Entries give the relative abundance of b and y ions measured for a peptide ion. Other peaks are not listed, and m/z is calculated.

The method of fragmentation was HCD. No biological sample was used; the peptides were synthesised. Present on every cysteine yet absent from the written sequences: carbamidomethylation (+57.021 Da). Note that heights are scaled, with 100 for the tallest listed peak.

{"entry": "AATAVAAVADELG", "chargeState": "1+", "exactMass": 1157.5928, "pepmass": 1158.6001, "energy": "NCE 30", "mz": [244.129, 315.166, 414.235, 485.272, 556.309, 655.377, 726.414, 841.441, 970.484], "height": [9, 26, 48, 71, 100, 44, 12, 9, 9], "label": ["b3", "b4", "b5", "b6", "b7", "b8", "b9", "b10", "b11"]}

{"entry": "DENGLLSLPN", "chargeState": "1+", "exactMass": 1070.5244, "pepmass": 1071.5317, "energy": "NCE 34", "mz": [133.061, 230.114, 245.077, 343.198, 359.120, 416.141, 529.225, 543.314, 642.309, 729.341, 842.425], "height": [4, 100, 20, 20, 13, 80, 45, 1, 10, 12, 2], "label": ["y1", "y2", "b2", "y3", "b3", "b4", "b5", "y5", "b6", "b7", "b8"]}

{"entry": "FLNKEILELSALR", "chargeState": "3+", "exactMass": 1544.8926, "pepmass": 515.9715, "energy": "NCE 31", "mz": [175.119, 261.160, 288.203, 359.240, 446.272, 559.356, 632.340, 643.377, 688.399, 745.424, 801.483, 858.508, 987.551], "height": [13, 14, 12, 18, 100, 84, 13, 11, 85, 37, 12, 14, 18], "label": ["y1", "b2", "y2", "y3", "y4", "y5", "b5", "y11++", "y6", "b6", "y7", "b7", "b8"]}

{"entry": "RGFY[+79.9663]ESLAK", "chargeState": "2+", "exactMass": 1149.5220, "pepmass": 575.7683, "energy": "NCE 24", "mz": [147.113, 214.130, 218.150, 331.234, 410.655, 418.266, 467.197, 733.271, 820.303, 933.387, 937.407, 994.428, 1004.424], "height": [50, 5, 56, 7, 5, 21, 6, 22, 23, 61, 2, 11, 100], "label": ["y1", "b2", "y2", "y3", "b6++", "y4", "b7++", "b5", "b6", "b7", "y7", "y8", "b8"]}

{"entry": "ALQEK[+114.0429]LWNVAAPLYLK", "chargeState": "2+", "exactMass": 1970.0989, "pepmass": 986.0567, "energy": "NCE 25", "mz": [260.197, 313.187, 423.260, 442.230, 633.397, 684.367, 704.434, 775.471, 797.452, 874.540, 893.996, 983.531, 988.583, 1174.662, 1196.642, 1267.679, 1287.746, 1338.716, 1529.884], "height": [12, 10, 12, 12, 100, 24, 39, 45, 34, 23, 26, 33, 47, 84, 16, 21, 45, 45, 14], "label": ["y2", "b3", "y3", "b4", "y5", "b5", "y6", "y7", "b6", "y8", "y14++", "b7", "y9", "y10", "b9", "b10", "y11", "b11", "y12"]}

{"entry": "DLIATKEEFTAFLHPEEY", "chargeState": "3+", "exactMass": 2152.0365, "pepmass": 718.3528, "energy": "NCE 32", "mz": [182.081, 229.118, 311.124, 342.202, 413.239, 514.287, 537.219, 674.278, 771.425, 787.362, 820.386, 900.467, 906.428, 921.967, 934.430, 962.970, 986.489, 1005.468, 1047.536, 1106.515, 1253.584], "height": [77, 100, 6, 34, 15, 8, 77, 25, 7, 18, 13, 23, 35, 9, 40, 29, 16, 29, 12, 18, 7], "label": ["y1", "b2", "y2", "b3", "b4", "b5", "y4", "y5", "b7", "y6", "y13++", "b8", "y15++", "b16++", "y7", "y16++", "b17++", "y8", "b9", "y9", "y10"]}

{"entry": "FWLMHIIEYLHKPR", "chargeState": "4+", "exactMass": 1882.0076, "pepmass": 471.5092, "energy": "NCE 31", "mz": [175.119, 269.166, 272.172, 325.708, 334.155, 358.173, 400.267, 407.240, 435.919, 447.239, 471.761, 479.599, 517.294, 528.303, 537.326, 579.320, 584.846, 650.410, 653.375, 715.338, 718.895, 775.437, 813.473, 942.516, 1055.600, 1168.684], "height": [11, 35, 62, 6, 22, 5, 39, 19, 100, 7, 24, 45, 66, 45, 55, 49, 56, 13, 68, 3, 48, 17, 16, 20, 26, 10], "label": ["y1", "y4++", "y2", "y5++", "b2", "b5++", "y3", "y6++", "y10+++", "b3", "y7++", "y11+++", "y12+++", "y8++", "y4", "y13+++", "y9++", "y5", "y10++", "b5", "y11++", "y12++", "y6", "y7", "y8", "y9"]}

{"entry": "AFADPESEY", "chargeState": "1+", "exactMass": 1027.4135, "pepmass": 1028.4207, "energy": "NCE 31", "mz": [182.081, 219.113, 290.150, 398.156, 405.177, 502.230, 527.198, 624.251, 631.272, 718.304, 847.347], "height": [11, 50, 19, 14, 31, 6, 8, 100, 12, 13, 11], "label": ["y1", "b2", "b3", "y3", "b4", "b5", "y4", "y5", "b6", "b7", "b8"]}

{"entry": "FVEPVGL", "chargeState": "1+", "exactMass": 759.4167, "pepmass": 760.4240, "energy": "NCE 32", "mz": [132.102, 189.123, 247.144, 288.192, 376.187, 385.245, 473.239, 514.287, 629.329], "height": [2, 8, 27, 16, 11, 100, 9, 8, 3], "label": ["y1", "y2", "b2", "y3", "b3", "y4", "b4", "y5", "b6"]}

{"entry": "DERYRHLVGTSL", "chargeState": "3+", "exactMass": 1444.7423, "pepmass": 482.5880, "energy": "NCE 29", "mz": [110.071, 132.102, 219.134, 401.178, 429.204, 485.746, 535.281, 563.791, 614.315, 657.831, 720.342], "height": [8, 69, 47, 1, 10, 19, 25, 33, 70, 100, 2], "label": ["immonium H", "y1", "y2", "b3", "b6++", "b7++", "b8++", "b9++", "b10++", "b11++", "b5"]}

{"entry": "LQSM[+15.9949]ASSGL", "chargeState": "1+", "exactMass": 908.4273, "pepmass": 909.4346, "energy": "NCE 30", "mz": [132.102, 189.123, 242.150, 276.155, 329.182, 363.187, 434.225, 476.217, 547.254, 581.260, 634.286, 668.292, 721.319, 778.340, 796.351], "height": [3, 12, 100, 19, 75, 26, 43, 57, 88, 41, 27, 93, 18, 27, 12], "label": ["y1", "y2", "b2", "y3", "b3", "y4", "y5", "b4", "b5", "y6", "b6", "y7", "b7", "b8", "y8"]}

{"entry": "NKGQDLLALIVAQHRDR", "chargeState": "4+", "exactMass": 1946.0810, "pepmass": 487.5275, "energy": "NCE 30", "mz": [175.119, 272.130, 290.146, 300.167, 328.672, 332.190, 369.884, 385.214, 391.704, 393.563, 420.732, 428.225, 431.258, 441.239, 497.781, 543.252, 554.323, 583.306, 589.841, 646.383, 656.336, 702.925, 760.439, 769.420, 840.457, 953.541], "height": [13, 2, 1, 1, 3, 1, 3, 2, 12, 1, 2, 2, 1, 45, 67, 19, 58, 1, 100, 23, 43, 1, 1, 13, 13, 4], "label": ["y1", "b5++", "y2", "b3", "b6++", "y8+++", "y9+++", "b7++", "y6++", "y10+++", "b8++", "b4", "y11+++", "y7++", "y8++", "b5", "y9++", "y4", "y10++", "y11++", "b6", "y12++", "y13++", "b7", "b8", "b9"]}